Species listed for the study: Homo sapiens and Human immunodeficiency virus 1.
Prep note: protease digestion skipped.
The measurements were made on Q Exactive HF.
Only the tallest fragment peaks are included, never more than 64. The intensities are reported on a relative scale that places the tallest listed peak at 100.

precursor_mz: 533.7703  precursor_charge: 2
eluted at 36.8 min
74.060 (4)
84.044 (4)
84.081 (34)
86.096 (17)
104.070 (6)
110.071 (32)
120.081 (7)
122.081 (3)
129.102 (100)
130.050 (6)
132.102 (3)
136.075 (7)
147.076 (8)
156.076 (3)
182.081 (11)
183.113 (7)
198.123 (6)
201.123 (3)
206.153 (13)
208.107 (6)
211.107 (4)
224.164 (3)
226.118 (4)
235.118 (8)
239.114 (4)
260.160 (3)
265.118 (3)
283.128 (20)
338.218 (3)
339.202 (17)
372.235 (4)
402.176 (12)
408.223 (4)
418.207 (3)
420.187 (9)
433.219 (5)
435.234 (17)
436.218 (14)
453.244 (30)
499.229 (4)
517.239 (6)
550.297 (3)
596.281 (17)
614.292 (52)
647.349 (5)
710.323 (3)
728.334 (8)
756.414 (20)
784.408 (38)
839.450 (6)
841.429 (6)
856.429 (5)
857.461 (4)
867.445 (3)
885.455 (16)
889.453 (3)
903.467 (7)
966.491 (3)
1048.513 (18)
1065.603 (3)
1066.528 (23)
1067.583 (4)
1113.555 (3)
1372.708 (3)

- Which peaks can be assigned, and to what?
  - y5, 614.292
- b7, 784.408
- K-17 immonium, 84.081
- H immonium, 110.071
- b4, 453.244
- precursor, 1066.528
- a7, 756.414
- y2, 283.128
- b3, 339.202
- y5-18, 596.281
- b4-18, 435.234
- b8, 885.455
- b4-17, 436.218
- y3-18, 402.176
- y1, 182.081
- y3, 420.187
- int PH, 235.118
- y6, 728.334
- Y immonium, 136.075
- a2, 183.113
- y4, 517.239
- y7, 856.429
- b6, 647.349
- int PPHT, 433.219
- T immonium, 74.060
- b2, 211.107
- y4-18, 499.229
- int HT, 239.114
- a8, 857.461
- a1, 84.044
- b5, 550.297
- y6-18, 710.323
- b8-18, 867.445
- y2-18, 265.118

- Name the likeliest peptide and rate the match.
    [Gln->pyro-Glu]-QVKNPPHTY - 99%

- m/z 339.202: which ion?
  m/z 339.202 corresponds to b3, i.e. the first 3 residues (QVK), charge 1+.

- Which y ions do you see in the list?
  y1, y2, y3, y4, y5, y6 and y7.

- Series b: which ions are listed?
  b2, b3, b4, b5, b6, b7 and b8.

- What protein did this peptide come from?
  Formin-like protein 3 (FMNL3, Q8IVF7, Homo sapiens), residues 74 to 82 (shared; other genes: 1).